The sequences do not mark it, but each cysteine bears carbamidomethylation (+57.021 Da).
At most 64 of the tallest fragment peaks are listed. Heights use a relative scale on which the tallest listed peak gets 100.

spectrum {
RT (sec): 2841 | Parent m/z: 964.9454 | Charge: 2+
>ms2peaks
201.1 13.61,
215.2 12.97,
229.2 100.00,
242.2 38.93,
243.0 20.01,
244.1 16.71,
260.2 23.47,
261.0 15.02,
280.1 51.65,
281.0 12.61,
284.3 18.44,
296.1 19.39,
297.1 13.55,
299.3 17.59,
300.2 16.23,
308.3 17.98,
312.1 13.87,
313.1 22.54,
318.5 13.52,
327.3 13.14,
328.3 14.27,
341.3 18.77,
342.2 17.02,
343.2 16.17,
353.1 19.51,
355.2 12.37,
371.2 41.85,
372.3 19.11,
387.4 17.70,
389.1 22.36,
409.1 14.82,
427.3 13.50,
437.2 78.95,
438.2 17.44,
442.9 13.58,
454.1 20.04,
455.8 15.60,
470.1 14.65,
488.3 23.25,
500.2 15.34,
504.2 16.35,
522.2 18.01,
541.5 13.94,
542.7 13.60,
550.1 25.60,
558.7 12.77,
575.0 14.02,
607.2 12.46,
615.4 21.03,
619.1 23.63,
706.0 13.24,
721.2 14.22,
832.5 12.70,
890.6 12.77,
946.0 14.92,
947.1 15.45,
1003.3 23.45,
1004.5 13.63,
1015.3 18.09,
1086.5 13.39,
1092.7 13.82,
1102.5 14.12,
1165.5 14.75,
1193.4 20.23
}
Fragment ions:
m/z 242.2: y2-18
m/z 260.2: y2
m/z 280.1: a3
m/z 308.3: b3
m/z 371.2: y3-18
m/z 389.1: y3
m/z 409.1: a4
m/z 437.2: b4
m/z 438.2: b4 iso1
m/z 488.3: y4
m/z 522.2: a5
m/z 550.1: b5
m/z 607.2: b6
m/z 619.1: y5
m/z 1193.4: y10
Sequence: (-17.03)-QPVEIGETDENDMVEIK
How sure: almost certain
Theoretical neutral mass: 1927.8721 Da | Matched intensity: 34% | Protein match: Putative efflux system protein YvrP (yvrP, O35007) | Protein's organism: Bacillus subtilis | Neutral mass: 1927.876 Da | Residues whose order the peaks leave open: Q1-V3, T8-D12, I16-K17

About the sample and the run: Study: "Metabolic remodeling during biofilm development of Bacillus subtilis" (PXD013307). In terms of species, the sample is from Bacillus subtilis subsp. subtilis NCIB 3610 = ATCC 6051 = DSM 10. Conditions of this sample: strain: NCIB 3610; material: pellicle biofilm cells; time: 28 h. Proteins were subjected to digestion with trypsin. Fragmentation used: HCD. Fragment tolerance: 0.5 m/z.